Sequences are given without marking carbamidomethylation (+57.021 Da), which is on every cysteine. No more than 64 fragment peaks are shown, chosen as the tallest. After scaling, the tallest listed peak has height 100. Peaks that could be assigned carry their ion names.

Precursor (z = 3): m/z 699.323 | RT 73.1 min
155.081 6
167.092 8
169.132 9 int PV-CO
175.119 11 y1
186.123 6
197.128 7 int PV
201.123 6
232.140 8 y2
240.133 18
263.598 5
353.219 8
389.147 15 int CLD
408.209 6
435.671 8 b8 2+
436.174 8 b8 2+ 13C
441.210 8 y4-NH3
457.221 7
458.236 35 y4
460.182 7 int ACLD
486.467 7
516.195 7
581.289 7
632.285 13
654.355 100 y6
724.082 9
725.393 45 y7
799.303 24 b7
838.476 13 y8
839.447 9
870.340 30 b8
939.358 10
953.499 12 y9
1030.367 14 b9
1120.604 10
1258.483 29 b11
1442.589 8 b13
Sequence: [Carbamyl]-HEMSGDVACLDIAPVPEGR [0.70]
Measured neutral mass: 2094.947 Da

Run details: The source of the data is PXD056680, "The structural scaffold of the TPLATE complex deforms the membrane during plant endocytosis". The sample analysed here came from Arabidopsis thaliana. The study determines the structure and flexibility of the plant TPLATE endocytic complex by integrative structural approaches including crosslinking mass spectrometry. The proteins had been digested by trypsin.